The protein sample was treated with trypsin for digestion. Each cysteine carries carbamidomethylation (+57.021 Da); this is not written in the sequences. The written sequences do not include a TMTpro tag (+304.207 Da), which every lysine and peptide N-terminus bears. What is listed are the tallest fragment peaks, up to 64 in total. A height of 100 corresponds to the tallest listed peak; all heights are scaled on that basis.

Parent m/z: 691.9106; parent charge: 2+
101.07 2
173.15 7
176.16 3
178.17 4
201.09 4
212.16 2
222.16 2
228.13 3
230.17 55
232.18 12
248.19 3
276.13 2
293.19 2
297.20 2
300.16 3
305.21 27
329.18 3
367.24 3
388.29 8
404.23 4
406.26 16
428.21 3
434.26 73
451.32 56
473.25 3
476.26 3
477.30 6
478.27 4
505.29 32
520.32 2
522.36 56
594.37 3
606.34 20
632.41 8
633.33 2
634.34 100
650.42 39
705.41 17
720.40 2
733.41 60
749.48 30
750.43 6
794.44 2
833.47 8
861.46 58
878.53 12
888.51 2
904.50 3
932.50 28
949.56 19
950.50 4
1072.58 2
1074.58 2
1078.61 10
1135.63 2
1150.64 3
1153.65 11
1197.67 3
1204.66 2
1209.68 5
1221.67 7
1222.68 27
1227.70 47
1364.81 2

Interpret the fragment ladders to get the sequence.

The precursor has m/z 691.9106 and charge 2+, which gives a neutral mass of 1381.807 Da.

From a start of water plus a proton (19.018), the y ions read from the C-terminal end:
y1 451.32: +432.30 = K(+304.21)
y2 522.36: +71.04 = A
y3 650.42: +128.06 = Q
y4 749.48: +99.06 = V
y5 878.53: +129.05 = E
y6 949.56: +71.03 = A
Remainder from the last y ion to MH+: 433.25 = E with the terminal +304.21

b fragments, read from the N-terminus, starting with one proton (1.007):
b1 434.26: +433.25 = E with the terminal +304.21
b2 505.29: +71.03 = A
b3 634.34: +129.05 = E
b4 733.41: +99.07 = V
b5 861.46: +128.05 = Q
b6 932.50: +71.04 = A
What is left from the last b ion to MH+ less water: 432.30 = K(+304.21)

EAEVQAK, calculated mass 1381.806 Da, is the peptide that was matched.

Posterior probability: 99%
Ions assigned:
451.32	y(1)
522.36	y(2)
650.42	y(3)
749.48	y(4)
878.53	y(5)
949.56	y(6)
434.26	b(1)
505.29	b(2)
634.34	b(3)
733.41	b(4)
861.46	b(5)
932.50	b(6)
632.41	y(3)-H2O
406.26	a(1)
477.30	a(2)
606.34	a(3)
705.41	a(4)
833.47	a(5)
904.50	a(6)
201.09	internal AE
228.13	internal VQ
300.16	internal AEV
428.21	internal AEVQ
101.07	imm(Q)
305.21	cleaved tag